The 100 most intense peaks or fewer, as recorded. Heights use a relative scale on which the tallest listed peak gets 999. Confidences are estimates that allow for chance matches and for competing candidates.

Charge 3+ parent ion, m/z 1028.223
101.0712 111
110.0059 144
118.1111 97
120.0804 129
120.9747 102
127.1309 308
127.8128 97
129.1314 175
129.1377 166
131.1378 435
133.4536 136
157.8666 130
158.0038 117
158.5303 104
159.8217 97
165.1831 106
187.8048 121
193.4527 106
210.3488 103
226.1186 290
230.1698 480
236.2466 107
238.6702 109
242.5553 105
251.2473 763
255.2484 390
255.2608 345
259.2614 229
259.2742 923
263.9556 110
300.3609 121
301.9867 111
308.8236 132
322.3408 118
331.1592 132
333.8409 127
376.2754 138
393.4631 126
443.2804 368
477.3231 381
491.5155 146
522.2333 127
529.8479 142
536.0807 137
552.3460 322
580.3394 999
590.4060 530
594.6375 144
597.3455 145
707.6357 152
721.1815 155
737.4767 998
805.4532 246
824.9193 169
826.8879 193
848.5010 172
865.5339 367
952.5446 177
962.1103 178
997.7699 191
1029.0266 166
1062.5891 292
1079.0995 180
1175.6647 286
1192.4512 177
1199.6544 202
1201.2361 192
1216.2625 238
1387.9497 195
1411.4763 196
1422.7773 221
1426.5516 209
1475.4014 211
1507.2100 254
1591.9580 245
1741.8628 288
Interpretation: (tmt)-VNHPQVSALLNEEDEEALQFLTK(tmt)
Probability: 99%
Chemical formula: C131[13C]8H222N32[15N]2O44; Share of listed intensity explained: 40%; Bonds covered: 11 of 22; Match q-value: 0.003; Source protein: Template-activating factor I (MGAL_10B048940, A0A8B6HGW7)
Peak identities: 101.0712 [Q immonium]; 120.0804 [F immonium]; 127.1309 [reporter]; 129.1314 [reporter]; 129.1377 [reporter]; 131.1378 [reporter]; 230.1698 [cleaved tag]; 376.2754 [y1+]; 443.2804 [b2+]; 477.3231 [y2+]; 552.3460 [a3+]; 580.3394 [b3+]; 590.4060 [y3+]; 737.4767 [y4+]; 805.4532 [b5+]; 848.5010 [y5-NH3+]; 865.5339 [y5+]; 1062.5891 [b8+]; 1175.6647 [b9+]; 1422.7773 [y10+]

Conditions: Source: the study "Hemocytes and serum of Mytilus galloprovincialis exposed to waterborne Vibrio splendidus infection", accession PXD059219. The sample under study is from Mytilus galloprovincialis. Mediterranean mussels were challenged with waterborne Vibrio splendidus for 24 hours and hemolymph proteomes were compared with unchallenged controls. Hemocytes and serum were analysed separately, each as a TMT 10-plex of 5 control and 5 infected pools, fractionated into 8 high-pH fractions. Recorded for this sample: run type: fraction series; material: hemocytes; tmt mix: 5 control and 5 Vibrio splendidus infected pools; fraction: high pH fraction 5. Proteins were proteolysed with trypsin. The mass spectrometer used for acquisition was LTQ Orbitrap Elite.